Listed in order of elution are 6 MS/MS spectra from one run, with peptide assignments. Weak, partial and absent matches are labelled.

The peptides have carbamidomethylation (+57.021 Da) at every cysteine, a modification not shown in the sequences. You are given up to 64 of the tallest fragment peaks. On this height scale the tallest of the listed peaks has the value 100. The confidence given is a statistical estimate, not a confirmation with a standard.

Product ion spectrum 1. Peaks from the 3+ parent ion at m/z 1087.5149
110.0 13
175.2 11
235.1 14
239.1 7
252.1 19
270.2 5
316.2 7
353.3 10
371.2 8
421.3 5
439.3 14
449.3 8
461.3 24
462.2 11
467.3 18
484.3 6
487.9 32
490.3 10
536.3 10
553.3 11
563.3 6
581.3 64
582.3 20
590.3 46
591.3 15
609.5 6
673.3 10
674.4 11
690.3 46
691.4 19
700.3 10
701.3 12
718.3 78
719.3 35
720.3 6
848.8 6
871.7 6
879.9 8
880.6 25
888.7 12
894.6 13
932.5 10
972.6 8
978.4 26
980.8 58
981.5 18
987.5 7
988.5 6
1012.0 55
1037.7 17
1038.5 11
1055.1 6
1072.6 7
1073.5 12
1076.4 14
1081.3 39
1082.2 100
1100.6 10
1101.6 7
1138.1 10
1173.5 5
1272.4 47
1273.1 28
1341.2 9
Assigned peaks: 175.2 [y1 +R] | 461.3 [y5] | 590.3 [y6 +E] | 353.3 [y7^2+ +D] | 487.9 [y9^2+ +IR] | 609.5 [y12^2+ +GGE] | 879.9 [y19^2+] | 1037.7 [y21^2+ +PW[Dioxidation]] | 1081.3 [y22^2+ +S] | 1173.5 [y24^2+ +AI] | 1272.4 [y26^2+ +PT] | 932.5 [y28^3+ +NH] | 467.3 [b4] | 581.3 [b5 +N] | 718.3 [b6 +H] | 987.5 [b9 +PTA] | 1100.6 [b10 +I] | 316.2 [y3-NH3] | 449.3 [b4-H2O] | 563.3 [b5-H2O] | 700.3 [b6-H2O] | 439.3 [a4] | 553.3 [a5] | 690.3 [a6] | 701.3 [b6-NH3 or b21^3+] | 110.0 [imm H] | 582.3 [b5 13C] | 591.3 [y6 13C] | 719.3 [b6 13C] | 1101.6 [b10 13C]
Interpretation: VETHNHPTAISPW[Dioxidation]PGAATGSGGEIRDEGATGR - 0.35

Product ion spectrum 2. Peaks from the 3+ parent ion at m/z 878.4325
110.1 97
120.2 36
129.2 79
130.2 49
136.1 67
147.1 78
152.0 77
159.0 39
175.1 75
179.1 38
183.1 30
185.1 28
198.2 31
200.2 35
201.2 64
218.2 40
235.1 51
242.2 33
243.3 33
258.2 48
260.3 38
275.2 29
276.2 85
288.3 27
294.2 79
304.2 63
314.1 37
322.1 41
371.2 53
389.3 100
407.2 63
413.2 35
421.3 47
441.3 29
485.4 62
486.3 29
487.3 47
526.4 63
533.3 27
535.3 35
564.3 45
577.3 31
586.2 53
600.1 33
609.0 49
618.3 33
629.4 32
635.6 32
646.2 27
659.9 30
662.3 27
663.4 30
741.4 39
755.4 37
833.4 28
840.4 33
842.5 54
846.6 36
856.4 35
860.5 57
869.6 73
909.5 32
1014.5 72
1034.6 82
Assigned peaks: 147.1 [y1 +K] | 260.3 [y2 +I] | 389.3 [y3 +E] | 833.4 [y8] | 1034.6 [y11 +GGS] | 659.9 [y13^2+ +FH] | 294.2 [b2 +[Acetyl]-HN] | 407.2 [b3 +L] | 755.4 [b6 +PHN] | 842.5 [b7 +S] | 535.3 [b9^2+ +LN] | 609.0 [b10^2+ +F] | 129.2 [y1-H2O] | 242.2 [y2-H2O] | 152.0 [a1] | 110.1 [imm H] | 120.2 [imm F]
Interpretation: [Acetyl]-HNLPHNSLNFVFHGGSGSTAQEIK - 0.90
Molecular formula: C116H173N35O36

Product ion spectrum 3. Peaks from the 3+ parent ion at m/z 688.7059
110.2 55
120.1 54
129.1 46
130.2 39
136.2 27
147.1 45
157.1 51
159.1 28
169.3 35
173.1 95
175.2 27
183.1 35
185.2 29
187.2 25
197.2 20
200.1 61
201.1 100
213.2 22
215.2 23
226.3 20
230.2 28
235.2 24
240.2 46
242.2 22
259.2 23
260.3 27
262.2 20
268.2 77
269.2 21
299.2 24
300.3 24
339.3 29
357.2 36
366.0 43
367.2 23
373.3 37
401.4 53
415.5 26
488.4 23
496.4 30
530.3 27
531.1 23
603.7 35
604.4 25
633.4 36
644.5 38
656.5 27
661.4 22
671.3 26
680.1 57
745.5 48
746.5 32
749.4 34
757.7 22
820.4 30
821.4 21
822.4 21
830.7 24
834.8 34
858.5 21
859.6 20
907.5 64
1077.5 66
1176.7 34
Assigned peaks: 147.1 [y1 +K] | 260.3 [y2 +I] | 373.3 [y3 +L] | 187.2 [y3^2+] | 488.4 [y4 +D] | 644.5 [y6 +GV] | 745.5 [y7 +T] | 858.5 [y8 +I] | 268.2 [b2 +[Delta:H(2)C(2)]-IQ] | 496.4 [b4 +VE] | 633.4 [b5 +H] | 366.0 [b6^2+ +P] | 415.5 [b7^2+ +V] | 530.3 [b9^2+ +TE] | 603.7 [b10^2+ +M[Oxidation]] | 129.1 [y1-H2O] | 242.2 [y2-H2O] | 240.2 [a2] | 339.3 [a3] | 110.2 [imm H]
Interpretation: [Delta:H(2)C(2)]-IQVEHPVTEM[Oxidation]ITGVDLIK - 0.90

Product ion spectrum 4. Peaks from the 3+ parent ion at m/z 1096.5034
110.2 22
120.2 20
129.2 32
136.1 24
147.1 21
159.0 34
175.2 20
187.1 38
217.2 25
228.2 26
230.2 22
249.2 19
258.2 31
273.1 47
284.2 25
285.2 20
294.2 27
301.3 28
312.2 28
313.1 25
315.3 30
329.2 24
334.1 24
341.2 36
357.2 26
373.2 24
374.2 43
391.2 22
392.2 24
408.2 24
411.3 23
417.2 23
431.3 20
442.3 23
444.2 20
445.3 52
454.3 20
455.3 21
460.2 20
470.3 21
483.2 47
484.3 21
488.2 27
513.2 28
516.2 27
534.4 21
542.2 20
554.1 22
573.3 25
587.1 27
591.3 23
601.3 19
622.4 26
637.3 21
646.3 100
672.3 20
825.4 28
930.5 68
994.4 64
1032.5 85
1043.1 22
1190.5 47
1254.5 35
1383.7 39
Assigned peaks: none made
Interpretation: no reliable match

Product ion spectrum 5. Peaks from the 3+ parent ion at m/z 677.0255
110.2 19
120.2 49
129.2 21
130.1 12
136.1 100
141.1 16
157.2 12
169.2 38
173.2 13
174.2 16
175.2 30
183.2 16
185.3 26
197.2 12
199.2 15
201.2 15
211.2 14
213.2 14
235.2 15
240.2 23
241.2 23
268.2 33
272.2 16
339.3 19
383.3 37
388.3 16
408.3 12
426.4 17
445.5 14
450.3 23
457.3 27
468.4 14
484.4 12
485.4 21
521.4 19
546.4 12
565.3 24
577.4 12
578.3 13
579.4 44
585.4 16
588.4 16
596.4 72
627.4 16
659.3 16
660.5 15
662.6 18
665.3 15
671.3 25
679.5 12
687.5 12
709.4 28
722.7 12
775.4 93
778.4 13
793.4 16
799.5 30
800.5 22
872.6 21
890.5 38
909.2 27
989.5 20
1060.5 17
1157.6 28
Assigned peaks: 175.2 [y1 +R] | 450.3 [y4 +STS] | 565.3 [y5 +D] | 775.4 [y7 +PL] | 388.3 [y7^2+] | 890.5 [y8 +D] | 989.5 [y9 +V] | 1060.5 [y10 +A] | 1157.6 [y11 +P] | 579.4 [y11^2+] | 268.2 [b2 +[Delta:H(2)C(2)]-QI] | 339.3 [b3 +A] | 426.4 [b4 +S] | 596.4 [b6 +LG] | 709.4 [b7 +I] | 872.6 [b8 +Y] | 485.4 [b9^2+ +P] | 157.2 [y1-H2O] | 408.3 [b4-H2O] | 240.2 [a2] | 671.3 [parent-H2O^3+] | 136.1 [imm Y]
Interpretation: [Delta:H(2)C(2)]-QIASLGIYPAVDPLDSTSR - 0.90

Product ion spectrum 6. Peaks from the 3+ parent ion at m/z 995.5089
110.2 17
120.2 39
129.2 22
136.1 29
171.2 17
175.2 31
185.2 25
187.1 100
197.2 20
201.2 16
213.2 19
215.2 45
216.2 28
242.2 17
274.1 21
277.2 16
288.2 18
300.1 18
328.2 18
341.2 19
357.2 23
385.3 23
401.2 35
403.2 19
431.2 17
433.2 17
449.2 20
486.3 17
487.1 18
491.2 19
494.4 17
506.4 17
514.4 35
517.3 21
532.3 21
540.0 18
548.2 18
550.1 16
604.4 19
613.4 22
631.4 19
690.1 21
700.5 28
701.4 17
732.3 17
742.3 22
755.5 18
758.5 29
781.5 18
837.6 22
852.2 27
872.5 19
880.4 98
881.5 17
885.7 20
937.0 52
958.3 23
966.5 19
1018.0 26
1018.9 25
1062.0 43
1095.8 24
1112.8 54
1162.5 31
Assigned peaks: 175.2 [y1 +R] | 288.2 [y2 +I] | 401.2 [y3 +L] | 201.2 [y3^2+] | 514.4 [y4 +I] | 613.4 [y5 +V] | 700.5 [y6 +S] | 837.6 [y7 +H] | 966.5 [y8 +E] | 1095.8 [y9 +Q[Deamidated]] | 852.2 [y15^2+] | 880.4 [y16^2+ +G] | 937.0 [y17^2+ +I] | 1062.0 [y19^2+ +SY] | 1112.8 [y20^2+ +T] | 742.3 [y20^3+] | 1162.5 [y21^2+ +V] | 215.2 [b2 +LT] | 197.2 [b2-H2O] | 187.1 [a2] | 110.2 [imm H] | 120.2 [imm F] | 136.1 [imm Y] | 701.4 [y6 13C]
Interpretation: LTNGFEVTSYIGGEGHNLQ[Deamidated]EHSVILIR - 0.55; alternatively LTNGFEVTSYIGGEGHN[Deamidated]LQEHSVILIR - 0.35; alternatively LTN[Deamidated]GFEVTSYIGGEGHNLQEHSVILIR - 0.05

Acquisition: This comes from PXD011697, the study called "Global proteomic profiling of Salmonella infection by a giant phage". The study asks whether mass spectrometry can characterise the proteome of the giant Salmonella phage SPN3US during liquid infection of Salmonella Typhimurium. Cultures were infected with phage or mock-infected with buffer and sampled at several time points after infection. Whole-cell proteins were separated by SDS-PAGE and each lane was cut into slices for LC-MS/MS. Sample conditions: organism: Salmonella enterica serovar Typhimurium; material: cells; medium: M9CA medium with glucose. Protein cleavage by trypsin. The experiment used Orbitrap Fusion Lumos as its mass spectrometer. Expect fragment mass errors of up to 0.5 m/z.